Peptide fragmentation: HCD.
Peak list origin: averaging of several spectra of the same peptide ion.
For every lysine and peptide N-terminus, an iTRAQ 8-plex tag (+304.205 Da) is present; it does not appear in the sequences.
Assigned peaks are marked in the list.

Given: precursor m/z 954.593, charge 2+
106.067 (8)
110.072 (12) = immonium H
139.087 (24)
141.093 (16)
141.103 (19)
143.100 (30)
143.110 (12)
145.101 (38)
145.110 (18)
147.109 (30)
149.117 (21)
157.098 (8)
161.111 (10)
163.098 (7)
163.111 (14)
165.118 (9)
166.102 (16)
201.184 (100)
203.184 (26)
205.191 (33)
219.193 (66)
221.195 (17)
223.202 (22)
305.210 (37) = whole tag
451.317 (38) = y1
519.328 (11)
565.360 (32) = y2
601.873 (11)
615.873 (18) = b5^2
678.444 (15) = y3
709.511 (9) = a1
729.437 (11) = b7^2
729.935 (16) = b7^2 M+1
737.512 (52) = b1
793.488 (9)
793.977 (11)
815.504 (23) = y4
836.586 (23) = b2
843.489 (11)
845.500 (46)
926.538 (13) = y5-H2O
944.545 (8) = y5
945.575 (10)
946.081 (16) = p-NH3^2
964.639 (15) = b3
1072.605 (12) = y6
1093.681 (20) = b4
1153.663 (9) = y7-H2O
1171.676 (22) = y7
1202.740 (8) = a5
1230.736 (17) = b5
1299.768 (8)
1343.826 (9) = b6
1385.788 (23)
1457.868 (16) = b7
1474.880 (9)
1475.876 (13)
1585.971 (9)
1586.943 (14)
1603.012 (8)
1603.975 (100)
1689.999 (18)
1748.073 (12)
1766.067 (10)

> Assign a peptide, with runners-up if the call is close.
KVQEHLNK (prob. 99%)

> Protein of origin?
Potassium binding protein Kbp (kbp, P0ADE6), residues 30 to 37.

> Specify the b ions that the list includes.
b1, b2, b3, b4, b5, b6 and b7.

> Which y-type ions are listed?
y1, y2, y3, y4, y5, y6 and y7.